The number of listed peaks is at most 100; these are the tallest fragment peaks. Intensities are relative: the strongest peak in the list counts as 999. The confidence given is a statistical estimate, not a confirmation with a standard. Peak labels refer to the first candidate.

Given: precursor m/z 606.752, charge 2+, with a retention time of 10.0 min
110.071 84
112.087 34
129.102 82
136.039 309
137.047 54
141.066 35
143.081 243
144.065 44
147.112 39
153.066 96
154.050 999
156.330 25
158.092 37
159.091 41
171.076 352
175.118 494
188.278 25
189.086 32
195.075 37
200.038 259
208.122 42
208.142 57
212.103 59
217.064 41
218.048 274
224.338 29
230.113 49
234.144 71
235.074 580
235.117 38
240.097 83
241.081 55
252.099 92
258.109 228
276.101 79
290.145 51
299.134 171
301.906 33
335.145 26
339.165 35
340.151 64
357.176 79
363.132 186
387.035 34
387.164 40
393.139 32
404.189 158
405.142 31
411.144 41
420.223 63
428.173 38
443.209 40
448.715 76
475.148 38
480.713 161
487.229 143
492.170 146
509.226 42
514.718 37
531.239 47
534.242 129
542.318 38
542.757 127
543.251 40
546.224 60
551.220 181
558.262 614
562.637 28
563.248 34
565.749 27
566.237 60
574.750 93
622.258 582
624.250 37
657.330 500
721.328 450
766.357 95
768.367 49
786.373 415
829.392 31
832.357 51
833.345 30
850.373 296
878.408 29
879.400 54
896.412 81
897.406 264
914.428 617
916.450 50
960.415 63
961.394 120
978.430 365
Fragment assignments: 112.087 (imm R-NH3), 158.092 (y1-NH3), 171.076 (b2-CH4SO), 175.118 (y1), 217.064 (b2-H2O), 235.074 (b2), 290.145 (y2), 299.134 (b3-CH4SO), 339.165 (QEV-H2O internal), 357.176 (QEV internal), 363.132 (b3), 387.164 (y3-NH3), 404.189 (y3), 405.142 (M(ox)QE internal), 428.173 (b4-CH4SO), 475.148 (b4-NH3), 480.713 (y8-H2O++), 492.170 (b4), 551.220 (y4), 558.262 (y5-CH4SO), 574.750 (precursor-CH4SO++), 622.258 (y5), 657.330 (y6-CH4SO), 721.328 (y6), 786.373 (y7-CH4SO), 832.357 (y7-H2O), 833.345 (y7-NH3), 850.373 (y7), 914.428 (y8-CH4SO), 960.415 (y8-H2O), 961.394 (y8-NH3), 978.430 (y8)
Putative peptide: SM(ox)QEVAM(ox)NDR
Certainty: 99%
Mods: oxidation on M2 and oxidation on M7 | Explained intensity: 56% | Bonds covered: 8 of 9 | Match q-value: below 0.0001 | Precursor neutral mass: 1211.489 Da | Order not fixed by the main ion series: S1-M2

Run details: For digestion, trypsin was used. Acquired on Q Exactive with HCD.